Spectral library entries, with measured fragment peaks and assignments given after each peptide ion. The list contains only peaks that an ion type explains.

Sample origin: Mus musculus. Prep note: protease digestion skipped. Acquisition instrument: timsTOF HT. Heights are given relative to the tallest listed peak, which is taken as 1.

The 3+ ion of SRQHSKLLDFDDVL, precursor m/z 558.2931
721.857  1.00 b12^2+
771.892  0.23 b13^2+ 13C
771.394  0.20 b13^2+
533.293  0.18 b9^2+
664.345  0.10 b11^2+
378.129  0.07 internal-DFD
493.160  0.06 internal-DFDD
607.327  0.04 b10^2+ 13C
606.830  0.04 b10^2+
724.386  0.03 b6
509.258  0.03 b4
410.234  0.02 b7-H2O^2+
762.885  0.02 b13-NH3^2+
255.137  0.02 b4^2+
Posterior probability: 0.99